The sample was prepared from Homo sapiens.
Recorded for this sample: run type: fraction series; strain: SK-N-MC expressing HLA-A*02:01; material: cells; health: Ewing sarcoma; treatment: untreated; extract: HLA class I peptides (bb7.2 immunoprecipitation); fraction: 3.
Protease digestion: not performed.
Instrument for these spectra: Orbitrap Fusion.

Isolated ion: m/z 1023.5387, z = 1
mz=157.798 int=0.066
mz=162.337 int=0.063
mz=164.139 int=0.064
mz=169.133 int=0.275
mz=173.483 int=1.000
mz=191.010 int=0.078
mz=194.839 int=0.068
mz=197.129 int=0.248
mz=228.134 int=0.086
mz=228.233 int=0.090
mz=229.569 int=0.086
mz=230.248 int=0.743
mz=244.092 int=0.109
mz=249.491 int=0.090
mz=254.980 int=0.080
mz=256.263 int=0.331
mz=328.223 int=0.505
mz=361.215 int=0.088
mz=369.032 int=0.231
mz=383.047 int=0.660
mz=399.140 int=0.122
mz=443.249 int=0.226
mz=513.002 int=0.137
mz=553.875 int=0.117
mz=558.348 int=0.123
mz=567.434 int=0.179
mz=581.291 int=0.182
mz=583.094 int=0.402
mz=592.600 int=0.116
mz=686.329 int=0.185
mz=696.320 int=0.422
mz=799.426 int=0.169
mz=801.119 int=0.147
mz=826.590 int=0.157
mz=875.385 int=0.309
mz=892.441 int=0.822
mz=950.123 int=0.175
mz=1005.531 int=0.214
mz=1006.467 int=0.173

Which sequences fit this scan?
1. (-17.03)-QLLNEDPVL | very strong

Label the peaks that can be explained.
  328.223 y3
  443.249 y4
  686.329 y6
  799.426 y7
  581.291 b5
  696.320 b6
  892.441 b8
  197.129 a2
  1005.531 parent-H2O

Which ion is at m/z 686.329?
m/z 686.329 is y6: the last 6 residues (NEDPVL), charge 1+.